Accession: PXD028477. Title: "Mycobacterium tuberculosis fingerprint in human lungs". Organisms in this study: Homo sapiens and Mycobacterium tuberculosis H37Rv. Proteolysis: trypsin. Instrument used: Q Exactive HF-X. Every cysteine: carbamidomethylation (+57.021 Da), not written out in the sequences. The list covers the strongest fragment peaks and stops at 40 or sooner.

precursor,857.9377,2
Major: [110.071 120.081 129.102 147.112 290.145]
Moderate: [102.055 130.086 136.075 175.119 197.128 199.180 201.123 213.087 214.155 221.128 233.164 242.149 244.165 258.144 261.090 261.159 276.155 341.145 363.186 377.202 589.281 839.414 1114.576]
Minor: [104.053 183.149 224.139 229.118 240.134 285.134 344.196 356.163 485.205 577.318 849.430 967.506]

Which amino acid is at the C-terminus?
It is lysine (K).

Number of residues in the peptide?
The peptide has 14 residues.

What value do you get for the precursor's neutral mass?
1713.861 Da; that is (m/z − 1.00728) times 2.

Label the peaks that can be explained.
120.081 → imm(F)
129.102 → y1-H2O
147.112 → y1
130.086 → y1-NH3
214.155 → a2
258.144 → y2-H2O
1114.576 → y9
363.186 → y3
839.414 → y7
242.149 → b2
102.055 → imm(E)
276.155 → y2
356.163 → b3-NH3
104.053 → imm(M)
849.430 → p-NH3²⁺
967.506 → y8
485.205 → b4-NH3
577.318 → y5
224.139 → b2-H2O

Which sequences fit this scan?
- QLMEVFKFDTISEK (confidence 99%)